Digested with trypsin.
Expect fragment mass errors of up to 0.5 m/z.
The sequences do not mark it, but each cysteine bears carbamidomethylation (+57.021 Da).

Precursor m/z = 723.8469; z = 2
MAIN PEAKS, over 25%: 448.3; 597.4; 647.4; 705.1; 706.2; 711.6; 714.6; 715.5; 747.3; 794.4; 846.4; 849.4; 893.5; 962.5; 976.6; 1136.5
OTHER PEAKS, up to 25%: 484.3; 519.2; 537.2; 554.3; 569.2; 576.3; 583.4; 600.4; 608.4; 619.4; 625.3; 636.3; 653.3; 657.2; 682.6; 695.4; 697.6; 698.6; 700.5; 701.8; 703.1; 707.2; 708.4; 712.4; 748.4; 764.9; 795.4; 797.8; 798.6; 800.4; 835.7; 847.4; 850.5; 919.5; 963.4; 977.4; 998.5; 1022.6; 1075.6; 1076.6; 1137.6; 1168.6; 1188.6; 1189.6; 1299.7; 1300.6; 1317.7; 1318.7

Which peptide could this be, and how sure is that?
#1 YFNEVFANSIDK (99%)

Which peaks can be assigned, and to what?
b4-NH3	537.2
b4	554.3
y5	576.3
a5	625.3
b5-NH3	636.3
y6	647.4
b5	653.3
precursor-H2O 2+	714.6
y7	794.4
y7 isotope	795.4
b6	800.4
y8	893.5
y9	1022.6
y10	1136.5
y10 isotope	1137.6
b10-NH3	1168.6

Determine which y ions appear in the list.
y5, y6, y7, y8, y9 and y10.

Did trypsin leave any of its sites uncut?
No.

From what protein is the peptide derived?
Carnitine O-palmitoyltransferase 2, mitochondrial (CGI_10010810, K1PT38), residues 390 to 401 (other genes whose proteins hold it: 2).